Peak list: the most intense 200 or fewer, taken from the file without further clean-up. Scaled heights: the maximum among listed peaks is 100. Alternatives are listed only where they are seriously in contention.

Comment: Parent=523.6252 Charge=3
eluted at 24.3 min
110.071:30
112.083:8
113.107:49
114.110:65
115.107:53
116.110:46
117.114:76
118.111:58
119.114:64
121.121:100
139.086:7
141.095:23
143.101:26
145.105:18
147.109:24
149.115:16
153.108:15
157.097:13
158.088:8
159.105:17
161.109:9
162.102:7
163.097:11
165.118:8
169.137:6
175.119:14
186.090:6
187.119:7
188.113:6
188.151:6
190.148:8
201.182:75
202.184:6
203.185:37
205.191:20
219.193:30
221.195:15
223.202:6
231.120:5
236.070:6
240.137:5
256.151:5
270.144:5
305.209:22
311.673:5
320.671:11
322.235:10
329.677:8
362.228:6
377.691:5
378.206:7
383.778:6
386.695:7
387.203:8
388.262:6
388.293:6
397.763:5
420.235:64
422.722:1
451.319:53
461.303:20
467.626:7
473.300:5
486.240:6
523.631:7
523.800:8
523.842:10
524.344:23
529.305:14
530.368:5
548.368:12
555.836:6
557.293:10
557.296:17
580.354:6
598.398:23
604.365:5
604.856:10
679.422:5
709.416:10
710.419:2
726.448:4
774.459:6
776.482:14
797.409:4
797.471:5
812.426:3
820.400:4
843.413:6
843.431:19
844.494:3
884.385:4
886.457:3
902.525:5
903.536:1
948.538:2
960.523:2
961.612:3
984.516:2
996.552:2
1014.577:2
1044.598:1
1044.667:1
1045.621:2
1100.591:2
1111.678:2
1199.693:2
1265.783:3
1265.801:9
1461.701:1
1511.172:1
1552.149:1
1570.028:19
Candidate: [iTRAQ8plex]-DHTNAQFK[iTRAQ8plex]
Confidence: 0.99
Molecular formula: C55[13C]14H109N19[15N]2O20
Monoisotopic mass: 1567.8568 Da
Bond coverage: 7 of 7
Protein's organism: Homo sapiens
Precursor neutral mass: 1567.854 Da
Residues whose order the peaks leave open: none
Ion assignments:
mz,ion
121.12,reporter
117.11,reporter
114.11,reporter
119.11,reporter
420.24,b1
118.11,reporter
451.32,y1
115.11,reporter
113.11,reporter
116.11,reporter
110.07,imm(H)
598.40,y2
843.43,b5
557.30,b2
529.31,a2
320.67,b3-H2O++
709.42,y3-NH3
329.68,b3++
386.70,b4++
486.24,b6++
797.47,y4
270.14,b2-H2O++
377.69,b4-H2O++
726.45,y3
710.42,y3-NH3 13C

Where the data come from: Species sampled: Homo sapiens. Recorded for this sample: strain: Calu-3; material: cells. The protein sample was treated with trypsin for digestion. MS/MS acquired on TripleTOF 5600.